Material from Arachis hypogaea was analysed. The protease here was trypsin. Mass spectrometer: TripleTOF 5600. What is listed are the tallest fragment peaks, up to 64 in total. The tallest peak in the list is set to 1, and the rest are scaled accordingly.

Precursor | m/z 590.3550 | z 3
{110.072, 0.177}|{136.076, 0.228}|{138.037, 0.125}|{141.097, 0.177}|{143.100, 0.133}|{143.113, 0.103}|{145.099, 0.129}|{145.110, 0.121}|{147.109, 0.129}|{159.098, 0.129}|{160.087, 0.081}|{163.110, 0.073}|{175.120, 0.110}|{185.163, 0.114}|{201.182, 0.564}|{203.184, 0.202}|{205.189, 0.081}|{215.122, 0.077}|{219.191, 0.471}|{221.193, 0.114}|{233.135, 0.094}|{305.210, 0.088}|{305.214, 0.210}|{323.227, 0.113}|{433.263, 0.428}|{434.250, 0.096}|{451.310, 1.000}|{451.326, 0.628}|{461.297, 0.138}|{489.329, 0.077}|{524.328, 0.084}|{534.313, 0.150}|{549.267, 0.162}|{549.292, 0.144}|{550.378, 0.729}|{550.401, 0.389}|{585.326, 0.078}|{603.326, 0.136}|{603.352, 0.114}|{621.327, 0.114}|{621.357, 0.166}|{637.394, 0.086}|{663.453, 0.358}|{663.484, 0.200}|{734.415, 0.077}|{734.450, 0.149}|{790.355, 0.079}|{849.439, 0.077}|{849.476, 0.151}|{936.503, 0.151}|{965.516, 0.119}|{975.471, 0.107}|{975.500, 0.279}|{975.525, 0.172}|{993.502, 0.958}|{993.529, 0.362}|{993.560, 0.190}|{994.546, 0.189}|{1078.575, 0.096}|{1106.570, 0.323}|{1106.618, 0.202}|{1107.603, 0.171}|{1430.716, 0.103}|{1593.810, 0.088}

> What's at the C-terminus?
The residue is lysine (K).

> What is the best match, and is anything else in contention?
  [iTRAQ8plex]-QTSIDSGILVK[iTRAQ8plex] [very high]

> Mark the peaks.
* 305.210 = intact tag
* 433.263 = b1
* 451.310 = y1
* 534.313 = b2
* 550.378 = y2
* 603.352 = b3-H2O
* 621.357 = b3
* 663.453 = y3
* 734.415 = b4
* 849.476 = b5
* 936.503 = b6
* 965.516 = a7
* 975.500 = b7-H2O
* 993.502 = b7
* 1106.618 = b8

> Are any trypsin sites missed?
Count: 0.

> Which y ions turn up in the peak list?
y1, y2 and y3.

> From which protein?
Phosphotransferase (Ahy_B06g079825, A0A444YG84), residues 182 to 192.

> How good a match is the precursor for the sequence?
The computed m/z is 590.3591; the error is therefore -7.0 ppm.